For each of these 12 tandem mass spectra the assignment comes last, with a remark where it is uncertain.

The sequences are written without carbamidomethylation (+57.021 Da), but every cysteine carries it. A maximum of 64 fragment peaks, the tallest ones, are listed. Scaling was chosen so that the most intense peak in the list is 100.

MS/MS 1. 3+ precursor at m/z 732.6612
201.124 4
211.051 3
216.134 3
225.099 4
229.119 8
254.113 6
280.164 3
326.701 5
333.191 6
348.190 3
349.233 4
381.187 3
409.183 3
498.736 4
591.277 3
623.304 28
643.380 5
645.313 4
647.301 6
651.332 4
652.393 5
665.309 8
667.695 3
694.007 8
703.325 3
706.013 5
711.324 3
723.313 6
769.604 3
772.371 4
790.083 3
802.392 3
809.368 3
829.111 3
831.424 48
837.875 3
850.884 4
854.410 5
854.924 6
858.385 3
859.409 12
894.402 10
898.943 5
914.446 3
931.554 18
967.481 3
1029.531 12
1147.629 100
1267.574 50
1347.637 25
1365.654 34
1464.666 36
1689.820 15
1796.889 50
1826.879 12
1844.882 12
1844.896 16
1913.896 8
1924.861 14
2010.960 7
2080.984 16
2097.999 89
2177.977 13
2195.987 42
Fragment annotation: 348.190 y4 | 831.424 y9 | 850.884 y16^2 | 894.402 y17^2 +S | 1924.861 y18 +H | 409.183 b4 | 216.134 y2-18 | 1689.820 y17-98 | 1826.879 y18-98 | 1913.896 y19-98 | 2010.960 y20-98 | 254.113 b3-18 | 1267.574 b12-98 | 381.187 a4 | 2195.987 precursor
Possible peptides:
#1 SPSHSSSNRPFT[+79.9663]PPTSTGGSK	tentative, 60%
#2 SPSHSS[+79.9663]SNRPFTPPTSTGGSK	speculative, 15%
#3 none of these	speculative, 25%
The site of the modification is ambiguous.
Neutral mass: 2194.962 Da

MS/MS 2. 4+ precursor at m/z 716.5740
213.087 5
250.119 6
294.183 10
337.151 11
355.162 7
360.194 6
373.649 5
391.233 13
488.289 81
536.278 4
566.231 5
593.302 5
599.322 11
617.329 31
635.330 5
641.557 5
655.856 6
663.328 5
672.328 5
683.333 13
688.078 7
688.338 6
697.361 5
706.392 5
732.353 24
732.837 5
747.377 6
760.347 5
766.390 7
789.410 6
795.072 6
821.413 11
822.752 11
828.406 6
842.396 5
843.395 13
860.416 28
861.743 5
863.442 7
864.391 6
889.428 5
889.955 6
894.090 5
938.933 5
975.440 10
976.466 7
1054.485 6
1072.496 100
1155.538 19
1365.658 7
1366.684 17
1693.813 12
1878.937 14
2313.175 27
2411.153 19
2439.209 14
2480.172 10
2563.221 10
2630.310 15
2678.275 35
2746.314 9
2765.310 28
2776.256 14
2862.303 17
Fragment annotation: 294.183 y2 +FK | 391.233 y3 +P | 488.289 y4 +P | 617.329 y5 +E | 732.353 y6 +D | 860.416 y7 +Q | 975.440 y8 +D | 1072.496 y9 +P | 2411.153 y20 | 599.322 y5-18 | 842.396 y7-18 | 843.395 y7-17 | 1054.485 y9-18 | 1155.538 y10-98 | 1365.658 y12-98 | 683.333 y12-98^2 | 747.377 y13-98^2 | 1878.937 y16-98 | 2313.175 y20-98 | 2480.172 y21-18 | 2678.275 y23-18 | 355.162 b4-98 | 1693.813 b15-98 | 213.087 int. PD
Possible peptides:
#1 S[+79.9663]PTSPSHLTHFKPLT[+79.9663]PDQDEPPFK	tentative, 50%
#2 SPTS[+79.9663]PSHLTHFKPLT[+79.9663]PDQDEPPFK	tentative, 40%
The site of the modification is ambiguous.
Neutral mass: 2862.267 Da

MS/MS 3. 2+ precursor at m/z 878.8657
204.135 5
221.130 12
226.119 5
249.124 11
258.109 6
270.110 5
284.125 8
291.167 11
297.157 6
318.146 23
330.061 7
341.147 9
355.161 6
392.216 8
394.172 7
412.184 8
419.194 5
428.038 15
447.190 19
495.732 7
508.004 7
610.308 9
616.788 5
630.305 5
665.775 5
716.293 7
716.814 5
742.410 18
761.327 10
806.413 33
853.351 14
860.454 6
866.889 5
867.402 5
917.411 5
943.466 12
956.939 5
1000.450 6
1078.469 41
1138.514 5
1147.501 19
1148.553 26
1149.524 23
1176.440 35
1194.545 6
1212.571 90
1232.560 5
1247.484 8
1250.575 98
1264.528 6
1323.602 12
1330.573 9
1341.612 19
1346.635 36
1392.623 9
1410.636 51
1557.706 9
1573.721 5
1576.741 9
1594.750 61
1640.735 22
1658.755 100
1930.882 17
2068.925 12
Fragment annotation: 204.135 y2 +GK | 291.167 y3 +S | 392.216 y4 +T | 806.413 y8 | 943.466 y9 +H | 1212.571 y12 +PGD | 1341.612 y13 +E | 249.124 b2 +TF | 742.410 y8-64 | 1323.602 y13-18 | 1410.636 y14-98 | 1557.706 y15-98 | 318.146 b3-98 | 447.190 b4-98 | 716.293 b7-98 | 853.351 b8-98 | 221.130 a2 | 270.110 int. PGD | 284.125 int. EPG | 419.194 int. GM[+15.9949]LT
Possible peptides:
#1 TFS[+79.9663]EPGDHPGM[+15.9949]LTSGK	good, 95%
Mods: phosphorylation on S3 and oxidation on M11 | Formula: C71H110N19O29PS | Neutral mass: 1755.717 Da

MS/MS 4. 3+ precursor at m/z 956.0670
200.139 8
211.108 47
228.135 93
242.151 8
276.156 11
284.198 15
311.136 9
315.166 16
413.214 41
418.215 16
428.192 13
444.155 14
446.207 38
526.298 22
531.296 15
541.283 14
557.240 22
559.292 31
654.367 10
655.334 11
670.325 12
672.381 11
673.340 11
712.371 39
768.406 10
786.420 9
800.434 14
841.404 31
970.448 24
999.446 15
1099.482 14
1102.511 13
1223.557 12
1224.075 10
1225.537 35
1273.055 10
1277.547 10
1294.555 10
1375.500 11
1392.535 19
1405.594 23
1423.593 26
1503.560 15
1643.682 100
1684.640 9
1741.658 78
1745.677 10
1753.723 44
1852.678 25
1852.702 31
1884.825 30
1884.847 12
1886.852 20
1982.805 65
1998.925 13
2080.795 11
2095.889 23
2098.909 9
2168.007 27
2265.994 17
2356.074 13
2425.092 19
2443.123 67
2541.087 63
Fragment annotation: 276.156 y2 +EK | 413.214 y3 +H | 526.298 y4 +I | 655.334 y5 +E | 712.371 y6 +G | 841.404 y7 +E | 970.448 y8 +E | 1099.482 y9 +E | 2080.795 y17 | 228.135 b2 +VQ | 315.166 b3 +S | 673.340 b7 | 786.420 b8 +I | 1225.537 y11-98 | 1392.535 y12-98 | 1684.640 y14-98 | 1741.658 y15-98 | 1982.805 y17-98 | 2095.889 y18-98 | 2265.994 y20-98 | 2541.087 y23-98 | 211.108 b2-17 | 768.406 b8-18 | 200.139 a2 | 242.151 int. LQ | 284.198 int. GLI
Possible peptides:
#1 VQSGMGLILQGYES[+79.9663]GS[+79.9663]EEEGEIHEK	good, 90%
#2 VQSGMGLILQGY[+79.9663]ESGS[+79.9663]EEEGEIHEK	speculative, 5%
The site of the modification is ambiguous.
Mods: phosphorylation on S14 and phosphorylation on S16 | Formula: C114H182N30O50P2S | Neutral mass: 2865.179 Da

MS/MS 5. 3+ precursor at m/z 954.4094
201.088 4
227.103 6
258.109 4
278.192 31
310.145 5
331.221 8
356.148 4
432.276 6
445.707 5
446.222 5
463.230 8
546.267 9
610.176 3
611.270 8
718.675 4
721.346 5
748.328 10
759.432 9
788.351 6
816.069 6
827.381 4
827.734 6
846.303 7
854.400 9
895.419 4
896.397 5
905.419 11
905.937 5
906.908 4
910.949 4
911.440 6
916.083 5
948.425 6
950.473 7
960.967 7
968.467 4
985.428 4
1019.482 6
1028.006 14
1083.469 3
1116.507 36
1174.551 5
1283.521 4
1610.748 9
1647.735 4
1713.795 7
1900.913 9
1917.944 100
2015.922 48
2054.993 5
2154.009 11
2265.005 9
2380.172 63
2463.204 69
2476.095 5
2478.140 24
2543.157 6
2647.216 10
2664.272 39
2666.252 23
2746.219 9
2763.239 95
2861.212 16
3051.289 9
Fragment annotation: 331.221 y2 +RR | 445.707 y7^2 | 1116.507 y9 +PE | 2015.922 y17 | 2478.140 y21 | 610.176 b5 | 846.303 b7 +VH | 1610.748 y14-98 | 910.949 y16-98^2 | 1917.944 y17-98 | 2054.993 y18-98 | 1028.006 y18-98^2 | 2380.172 y21-98 | 611.270 b6-98 | 748.328 b7-98 | 1647.735 b15-98 | 2861.212 precursor | 463.230 int. PEVH
Possible peptides:
#1 S[+79.9663]DTPEVHPPLPISQS[+79.9663]PENESNDRR	tentative, 60%
#2 SDT[+79.9663]PEVHPPLPISQS[+79.9663]PENESNDRR	speculative, 25%
#3 S[+79.9663]DTPEVHPPLPIS[+79.9663]QSPENESNDRR	speculative, 5%
#4 none of these	speculative, 10%
The site of the modification is ambiguous.
Neutral mass: 2860.206 Da

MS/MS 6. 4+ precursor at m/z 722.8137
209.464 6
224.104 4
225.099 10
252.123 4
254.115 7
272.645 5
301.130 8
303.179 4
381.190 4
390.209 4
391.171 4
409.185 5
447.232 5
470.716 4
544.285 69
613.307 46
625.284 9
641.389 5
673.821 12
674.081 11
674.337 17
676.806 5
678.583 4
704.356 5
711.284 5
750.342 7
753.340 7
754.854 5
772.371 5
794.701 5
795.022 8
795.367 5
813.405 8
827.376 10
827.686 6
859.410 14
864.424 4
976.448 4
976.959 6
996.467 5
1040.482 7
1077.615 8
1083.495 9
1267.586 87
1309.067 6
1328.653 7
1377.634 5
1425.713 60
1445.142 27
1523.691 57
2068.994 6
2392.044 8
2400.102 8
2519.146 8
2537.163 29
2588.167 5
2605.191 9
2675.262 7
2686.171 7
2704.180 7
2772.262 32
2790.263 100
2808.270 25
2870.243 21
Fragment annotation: 303.179 y3 +AGR | 390.209 y4 +S | 447.232 y5 +G | 544.285 y6 +P | 272.645 y6^2 | 711.284 y7 +S[+79.9663] | 1523.691 y16 | 1309.067 y25^2 | 2704.180 y26 +S | 409.185 b4 | 470.716 b9^2 | 613.307 y7-98 | 1328.653 y15-98 | 1425.713 y16-98 | 753.340 y16-18^2 | 2519.146 y25-98 | 254.115 b3-18 | 391.171 b4-18 | 1267.586 b12-98 | 976.448 b20-98^2 | 381.190 a4 | 225.099 int. SH
Possible peptides:
#1 SPSHSSSNRPFT[+79.9663]PPTSTGGSKS[+79.9663]PGSAGR	fair, 65%
#2 SPSHSS[+79.9663]SNRPFTPPTSTGGSKS[+79.9663]PGSAGR	speculative, 5%
#3 SPSHS[+79.9663]SSNRPFTPPTSTGGSKS[+79.9663]PGSAGR	speculative, 5%
#4 none of these	speculative, 25%
The site of the modification is ambiguous.
Neutral mass: 2887.226 Da

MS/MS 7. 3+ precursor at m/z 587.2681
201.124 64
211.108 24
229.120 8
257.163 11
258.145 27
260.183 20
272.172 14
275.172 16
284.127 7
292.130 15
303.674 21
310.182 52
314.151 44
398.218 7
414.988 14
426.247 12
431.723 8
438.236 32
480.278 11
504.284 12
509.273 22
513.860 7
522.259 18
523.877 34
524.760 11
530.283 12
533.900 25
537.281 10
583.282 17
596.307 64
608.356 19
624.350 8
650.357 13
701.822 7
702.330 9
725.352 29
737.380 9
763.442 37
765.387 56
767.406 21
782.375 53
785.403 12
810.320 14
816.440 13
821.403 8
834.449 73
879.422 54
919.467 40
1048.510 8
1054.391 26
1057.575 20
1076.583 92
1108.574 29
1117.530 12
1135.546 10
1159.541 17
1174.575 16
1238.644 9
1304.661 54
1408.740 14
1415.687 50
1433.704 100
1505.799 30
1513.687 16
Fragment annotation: 275.172 y2 +QK | 438.236 y3 +Y | 509.273 y4 +A | 596.307 y5 +S | 725.352 y6 +E | 782.375 y7 +G | 879.422 y8 +P | 701.822 y12^2 | 229.120 b2 +EV | 257.163 y2-18 | 258.145 y2-17 | 1304.661 y12-98 | 1433.704 y13-98 | 1513.687 y13-18 | 211.108 b2-18 | 583.282 b5-18 | 201.124 a2 | 284.127 int. PGE | 702.330 y12^2 iso1
Possible peptides:
#1 EVESRLS[+79.9663]PGESAYQK	good, 85%
#2 EVES[+79.9663]RLSPGESAYQK	speculative, 15%
The site of the modification is ambiguous.
Mods: phosphorylation on S7 | Formula: C71H115N20O30P | Neutral mass: 1758.782 Da

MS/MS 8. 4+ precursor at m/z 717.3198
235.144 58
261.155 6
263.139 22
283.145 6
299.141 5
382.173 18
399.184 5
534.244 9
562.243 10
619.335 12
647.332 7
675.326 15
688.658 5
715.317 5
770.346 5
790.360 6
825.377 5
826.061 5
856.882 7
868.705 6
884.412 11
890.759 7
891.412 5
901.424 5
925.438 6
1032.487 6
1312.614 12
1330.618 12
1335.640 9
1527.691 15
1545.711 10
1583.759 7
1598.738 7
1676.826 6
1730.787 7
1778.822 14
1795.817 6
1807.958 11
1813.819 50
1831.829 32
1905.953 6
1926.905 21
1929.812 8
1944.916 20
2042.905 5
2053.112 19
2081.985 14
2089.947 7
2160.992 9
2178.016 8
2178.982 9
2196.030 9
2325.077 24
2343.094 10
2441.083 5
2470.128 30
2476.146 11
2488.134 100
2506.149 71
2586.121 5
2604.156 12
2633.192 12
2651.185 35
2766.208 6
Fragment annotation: 261.155 y3 +GGK | 1929.812 y18 | 2042.905 y19 +I | 2441.083 y22 +FNH | 2604.156 y23 +Y | 868.705 y23^3 | 263.139 b2 +VY | 1330.618 y13-98 | 1545.711 y15-98 | 1730.787 y17-98 | 1831.829 y18-98 | 1944.916 y19-98 | 2081.985 y20-98 | 2196.030 y21-98 | 2343.094 y22-98 | 2506.149 y23-98 | 2586.121 y23-18 | 235.144 a2 | 562.243 int. YFNH
Possible peptides:
#1 VYYFNHITNASQWERPSGNSSS[+79.9663]GGK	speculative, 25%
#2 VYYFNHITNASQWERPSGNSS[+79.9663]SGGK	speculative, 25%
#3 VYYFNHITNASQWERPSGNS[+79.9663]SSGGK	speculative, 20%
#4 VYYFNHITNASQWERPS[+79.9663]GNSSSGGK	speculative, 10%
#5 none of these	speculative, 20%
The site of the modification is ambiguous.
Neutral mass: 2865.250 Da

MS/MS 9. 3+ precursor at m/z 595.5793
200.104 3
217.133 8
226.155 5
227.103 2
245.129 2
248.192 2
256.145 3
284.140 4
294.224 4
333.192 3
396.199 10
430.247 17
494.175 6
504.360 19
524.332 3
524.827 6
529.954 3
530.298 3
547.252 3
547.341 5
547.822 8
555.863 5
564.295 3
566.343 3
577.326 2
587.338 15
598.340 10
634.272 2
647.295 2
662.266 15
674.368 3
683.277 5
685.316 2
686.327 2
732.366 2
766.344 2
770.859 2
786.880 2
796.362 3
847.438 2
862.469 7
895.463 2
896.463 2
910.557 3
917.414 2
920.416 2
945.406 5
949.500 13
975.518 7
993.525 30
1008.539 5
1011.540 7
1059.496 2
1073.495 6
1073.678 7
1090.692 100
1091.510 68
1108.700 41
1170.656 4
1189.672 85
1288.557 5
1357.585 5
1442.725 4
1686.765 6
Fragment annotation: 683.277 y5 | 796.362 y6 +L | 1288.557 y10 | 1357.585 y11-98 | 200.104 b4-98^2
Possible peptides:
#1 NSKS[+79.9663]PEEHLEEM[+15.9949]MK	fair, 75%
#2 NS[+79.9663]KSPEEHLEEM[+15.9949]MK	speculative, 5%
#3 none of these	speculative, 20%
The site of the modification is ambiguous.
Neutral mass: 1783.716 Da

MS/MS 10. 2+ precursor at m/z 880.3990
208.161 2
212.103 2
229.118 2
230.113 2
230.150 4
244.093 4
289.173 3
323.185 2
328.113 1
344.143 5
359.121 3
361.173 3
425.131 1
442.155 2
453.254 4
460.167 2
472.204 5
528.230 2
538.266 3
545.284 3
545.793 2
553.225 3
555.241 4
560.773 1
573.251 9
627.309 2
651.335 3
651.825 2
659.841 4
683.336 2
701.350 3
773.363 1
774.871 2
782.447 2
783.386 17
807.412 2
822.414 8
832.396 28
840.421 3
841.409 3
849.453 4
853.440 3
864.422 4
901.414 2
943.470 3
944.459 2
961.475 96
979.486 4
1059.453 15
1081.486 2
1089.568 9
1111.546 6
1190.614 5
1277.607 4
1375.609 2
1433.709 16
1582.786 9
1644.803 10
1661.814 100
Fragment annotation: 538.266 y4 | 1059.453 y9 | 229.118 b2 +LD | 344.143 b3 +D | 472.204 b4 +Q | 573.251 b5 +T | 701.350 b6 +K | 864.422 y8-98 | 961.475 y9-98 | 1089.568 y10-98 | 545.284 y10-98^2 | 1190.614 y11-98 | 659.841 y12-98^2 | 1433.709 y13-98 | 774.871 y14-98^2 | 555.241 b5-18 | 683.336 b6-18 | 212.103 int. QT-18 | 230.113 int. QT | 230.150 int. TK | 244.093 int. DQ | 359.121 int. DDQ | 460.167 int. DDQT
Possible peptides:
#1 LDDQTKPGSLS[+79.9663]FSER	tentative, 50%
#2 LDDQTKPGS[+79.9663]LSFSER	tentative, 45%
#3 LDDQTKPGSLSFS[+79.9663]ER	speculative, 5%
The site of the modification is ambiguous.
Neutral mass: 1758.783 Da

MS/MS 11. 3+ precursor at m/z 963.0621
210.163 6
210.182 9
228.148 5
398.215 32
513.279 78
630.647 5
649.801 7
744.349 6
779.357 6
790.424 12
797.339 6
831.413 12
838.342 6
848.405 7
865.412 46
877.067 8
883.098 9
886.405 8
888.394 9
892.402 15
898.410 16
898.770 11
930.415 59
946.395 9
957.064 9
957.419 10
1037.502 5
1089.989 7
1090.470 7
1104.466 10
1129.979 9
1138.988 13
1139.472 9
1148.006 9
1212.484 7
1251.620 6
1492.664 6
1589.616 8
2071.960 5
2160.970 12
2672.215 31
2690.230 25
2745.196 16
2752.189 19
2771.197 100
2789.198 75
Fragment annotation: 513.279 y5 | 1104.466 y10 | 838.342 y15^2 | 228.148 b2 +RA | 1212.484 b12 | 1589.616 b15 +FDD | 1139.472 y22-17^2 | 398.215 b4-98 | 930.415 precursor-98^3 | 957.064 precursor-18^3
Possible peptides:
#1 RATS[+79.9663]PSSSVSGDFDDGHHSVST[+79.9663]PGPSR	speculative, 25%
#2 RATS[+79.9663]PSSSVSGDFDDGHHS[+79.9663]VSTPGPSR	speculative, 15%
#3 RATS[+79.9663]PSSSVSGDFDDGHHSVS[+79.9663]TPGPSR	speculative, 10%
#4 none of these	tentative, 50%
The site of the modification is ambiguous.
Neutral mass: 2886.164 Da

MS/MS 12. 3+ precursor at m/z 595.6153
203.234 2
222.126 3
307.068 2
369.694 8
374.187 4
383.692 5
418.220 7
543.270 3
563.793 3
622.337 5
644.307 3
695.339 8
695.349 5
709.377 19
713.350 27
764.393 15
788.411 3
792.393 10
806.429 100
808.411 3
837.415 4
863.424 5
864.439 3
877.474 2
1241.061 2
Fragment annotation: 622.337 y6 | 709.377 y7 +S | 806.429 y8 +P | 877.474 y9 +A | 543.270 b5 | 788.411 y8-18 | 713.350 b7-98
Possible peptides:
#1 KEVDATS[+79.9663]PAPSTSSTVK	fair, 70%
#2 KEVDAT[+79.9663]SPAPSTSSTVK	speculative, 20%
The site of the modification is ambiguous.
Neutral mass: 1783.824 Da

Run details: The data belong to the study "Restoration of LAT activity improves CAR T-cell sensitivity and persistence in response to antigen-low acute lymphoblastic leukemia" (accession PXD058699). Derived from Homo sapiens. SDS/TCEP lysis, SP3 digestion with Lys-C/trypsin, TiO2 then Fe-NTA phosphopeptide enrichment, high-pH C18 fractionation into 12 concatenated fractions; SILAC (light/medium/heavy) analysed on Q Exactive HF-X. Enzyme used for proteolysis: trypsin. Data acquired on Q Exactive HF-X. Multiply charged fragments may be listed at their singly charged m/z, since the data were charge-deconvoluted.